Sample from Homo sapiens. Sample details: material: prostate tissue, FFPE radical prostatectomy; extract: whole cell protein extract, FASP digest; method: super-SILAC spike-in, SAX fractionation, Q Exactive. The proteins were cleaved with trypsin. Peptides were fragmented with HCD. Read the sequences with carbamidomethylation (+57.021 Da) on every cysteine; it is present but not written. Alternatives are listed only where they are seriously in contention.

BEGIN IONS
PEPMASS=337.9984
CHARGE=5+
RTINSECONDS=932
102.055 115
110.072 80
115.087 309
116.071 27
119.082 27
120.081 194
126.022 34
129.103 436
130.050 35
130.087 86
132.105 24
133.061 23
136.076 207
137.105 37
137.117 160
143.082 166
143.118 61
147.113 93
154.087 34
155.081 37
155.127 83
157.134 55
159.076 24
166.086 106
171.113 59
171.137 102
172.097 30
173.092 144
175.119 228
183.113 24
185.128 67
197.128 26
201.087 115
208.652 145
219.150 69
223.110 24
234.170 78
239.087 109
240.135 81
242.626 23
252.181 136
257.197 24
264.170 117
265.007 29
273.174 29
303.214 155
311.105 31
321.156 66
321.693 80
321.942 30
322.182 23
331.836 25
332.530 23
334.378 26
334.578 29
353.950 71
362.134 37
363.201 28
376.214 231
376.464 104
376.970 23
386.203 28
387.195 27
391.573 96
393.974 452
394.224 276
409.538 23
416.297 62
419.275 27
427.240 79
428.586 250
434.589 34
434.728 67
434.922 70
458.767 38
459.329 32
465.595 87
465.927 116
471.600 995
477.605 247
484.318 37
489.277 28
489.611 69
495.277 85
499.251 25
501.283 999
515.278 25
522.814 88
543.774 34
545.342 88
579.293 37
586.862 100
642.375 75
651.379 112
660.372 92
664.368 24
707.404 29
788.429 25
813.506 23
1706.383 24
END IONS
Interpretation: IAAEEKKKQDELKR
Conf.: 99%
Modified residues: none
Chemical formula: C72H128N22O24
Mass error: +5.0 ppm
Source protein: ATP synthase F(0) complex subunit e, mitochondrial (ATP5ME, P56385)
Protein positions: 43-56
Fragment matches: 175.119 is y1; 303.214 is y2; 416.297 is y3; 208.652 is y3 2+; 545.342 is y4; 273.174 is y4 2+; 660.372 is y5; 788.429 is y6; 458.767 is y7 2+; 522.814 is y8 2+; 586.862 is y9 2+; 391.573 is y9 3+; 651.379 is y10 2+; 434.589 is y10 3+; 477.605 is y11 3+; 501.283 is y12 3+; 185.128 is b2; 264.170 is y4-H2O 2+; 386.203 is y6-NH3 2+; 642.375 is y10-H2O 2+; 157.134 is a2; 102.055 is imm. E